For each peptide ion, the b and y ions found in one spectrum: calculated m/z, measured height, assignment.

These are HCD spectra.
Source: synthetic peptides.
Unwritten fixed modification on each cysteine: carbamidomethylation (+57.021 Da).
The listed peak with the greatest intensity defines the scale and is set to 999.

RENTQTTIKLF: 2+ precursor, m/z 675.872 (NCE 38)
166.086 <132> "y1" / 279.170 <221> "y2"
286.151 <58> "b2" / 315.154 <109> "b5++"
365.678 <77> "b6++" / 400.194 <78> "b3"
407.265 <289> "y3" / 416.201 <9> "b7++"
501.242 <152> "b4" / 520.349 <10> "y4"
593.333 <685> "b10++" / 629.300 <305> "b5"
730.348 <228> "b6" / 831.396 <999> "b7"
944.480 <985> "b8" / 1072.575 <360> "b9"

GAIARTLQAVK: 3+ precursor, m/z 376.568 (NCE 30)
129.066 <241> "b2" / 147.113 <456> "y1"
242.150 <38> "b3" / 246.181 <157> "y2"
285.672 <71> "b6++" / 313.187 <6> "b4"
317.218 <95> "y3" / 342.214 <94> "b7++"
408.259 <65> "y7++" / 443.777 <999> "y8++"
445.277 <45> "y4" / 469.288 <10> "b5"
500.319 <676> "y9++" / 535.838 <10> "y10++"
558.361 <8> "y5" / 570.336 <211> "b6"
659.409 <37> "y6" / 683.420 <187> "b7"
886.547 <8> "y8"

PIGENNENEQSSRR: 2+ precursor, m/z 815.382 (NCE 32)
175.119 <571> "y1" / 211.144 <306> "b2"
268.166 <137> "b3" / 617.282 <999> "y10++"
633.343 <278> "y5" / 710.314 <361> "y12++"
754.337 <176> "b7" / 766.856 <343> "y13++"
876.428 <200> "y7" / 997.422 <158> "b9"
1455.646 <343> "b13"

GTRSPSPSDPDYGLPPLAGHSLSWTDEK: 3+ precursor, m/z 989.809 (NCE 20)
147.113 <29> "y1" / 276.155 <103> "y2"
391.182 <12> "y3" / 492.230 <23> "y4"
580.273 <21> "y10++" / 586.294 <12> "b6"
615.791 <11> "y11++" / 630.778 <11> "b12++"
659.289 <107> "b13++" / 678.309 <15> "y5"
715.831 <194> "b14++" / 720.859 <35> "y13++"
764.357 <63> "b15++" / 769.386 <999> "y14++"
770.379 <278> "b8" / 825.928 <15> "y15++"
854.439 <17> "y16++" / 869.426 <56> "b17++"
885.406 <273> "b9" / 904.944 <66> "b18++"
933.455 <13> "b19++" / 935.970 <100> "y17++"
965.457 <30> "y8" / 1001.984 <40> "b20++"
1042.010 <293> "y19++" / 1097.486 <72> "b11"
1102.043 <18> "b22++" / 1102.516 <44> "y9"
1145.559 <14> "b23++" / 1159.538 <55> "y10"
1230.575 <27> "y11" / 1238.598 <15> "b24++"
1289.122 <22> "b25++" / 1317.571 <34> "b13"
1346.635 <74> "b26++" / 1411.157 <14> "b27++"
1430.655 <273> "b14" / 1440.712 <52> "y13"
1537.765 <132> "y14"

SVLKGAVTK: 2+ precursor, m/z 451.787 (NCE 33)
147.113 <459> "y1" / 187.108 <846> "b2"
248.160 <454> "y2" / 300.192 <77> "b3"
302.195 <128> "y6++" / 347.229 <135> "y3"
358.737 <442> "y7++" / 378.734 <6> "b8++"
408.271 <126> "y8++" / 418.266 <75> "y4"
428.287 <6> "b4" / 475.287 <999> "y5"
485.308 <31> "b5" / 556.345 <166> "b6"
603.382 <773> "y6" / 655.414 <120> "b7"
716.466 <864> "y7" / 756.461 <27> "b8"
815.535 <14> "y8"

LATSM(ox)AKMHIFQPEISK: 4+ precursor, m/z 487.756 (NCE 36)
147.113 <266> "y1" / 185.128 <237> "b2"
234.145 <500> "y2" / 286.176 <28> "b3"
287.166 <47> "y5++" / 347.229 <293> "y3"
476.271 <98> "y4" / 494.241 <59> "b9++"
549.801 <38> "y9++" / 554.950 <39> "y14+++"
573.324 <999> "y5" / 701.383 <50> "y6"
714.887 <96> "y12++" / 788.405 <92> "y13++"
848.451 <400> "y7" / 961.535 <124> "y8"
1098.594 <55> "y9"

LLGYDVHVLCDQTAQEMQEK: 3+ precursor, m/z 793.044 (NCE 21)
147.113 <26> "y1" / 227.175 <330> "b2"
276.155 <37> "y2" / 284.197 <42> "b3"
396.681 <15> "y6++" / 404.214 <33> "y3"
432.200 <18> "y7++" / 447.260 <13> "b4"
449.245 <4> "b8++" / 482.724 <27> "y8++"
505.787 <10> "b9++" / 535.254 <55> "y4"
546.753 <15> "y9++" / 562.287 <16> "b5"
585.802 <17> "b10++" / 604.267 <11> "y10++"
643.316 <26> "b11++" / 661.356 <6> "b6"
664.297 <70> "y5" / 684.282 <33> "y11++"
707.345 <64> "b12++" / 740.824 <14> "y12++"
757.869 <86> "b13++" / 790.358 <11> "y13++"
792.356 <120> "y6" / 793.388 <999> "b14++"
798.414 <10> "b7" / 857.417 <23> "b15++"
858.888 <26> "y14++" / 863.393 <117> "y7"
897.483 <21> "b8" / 908.422 <43> "y15++"
921.938 <23> "b16++" / 964.440 <88> "y8"
965.935 <35> "y16++" / 987.458 <11> "b17++"
1010.567 <31> "b9" / 1047.467 <31> "y17++"
1051.488 <13> "b18++" / 1075.978 <554> "y18++"
1092.499 <20> "y9" / 1116.009 <8> "b19++"
1132.520 <56> "y19++" / 1170.598 <13> "b10"
1207.526 <19> "y10" / 1285.625 <11> "b11"
1367.557 <15> "y11" / 1413.683 <9> "b12"
1480.641 <9> "y12"

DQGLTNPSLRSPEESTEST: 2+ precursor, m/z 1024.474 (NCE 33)
120.066 <52> "y1" / 207.098 <108> "y2"
244.093 <470> "b2" / 301.114 <999> "b3"
336.140 <29> "y3" / 414.198 <166> "b4"
437.188 <20> "y4" / 515.246 <101> "b5"
524.220 <12> "y5" / 629.289 <64> "b6"
653.262 <15> "y6" / 710.334 <13> "y13++"
726.342 <19> "b7" / 762.868 <18> "b14++"
879.358 <41> "y8" / 926.458 <26> "b9"
1082.559 <109> "b10" / 1122.491 <101> "y10"
1169.591 <80> "b11" / 1235.575 <39> "y11"
1322.607 <48> "y12" / 1395.686 <36> "b13"
1419.660 <245> "y13" / 1524.729 <17> "b14"
1533.703 <30> "y14" / 1634.750 <14> "y15"

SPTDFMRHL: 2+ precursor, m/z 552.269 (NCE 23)
132.102 <31> "y1" / 185.092 <300> "b2"
269.161 <210> "y2" / 286.140 <100> "b3"
352.189 <73> "y5++" / 401.167 <318> "b4"
409.703 <25> "y6++" / 425.262 <150> "y3"
460.226 <628> "y7++" / 486.721 <653> "b8++"
508.753 <999> "y8++" / 548.235 <93> "b5"
556.302 <270> "y4" / 703.371 <507> "y5"
818.398 <474> "y6" / 835.377 <204> "b7"
919.445 <668> "y7" / 972.436 <80> "b8"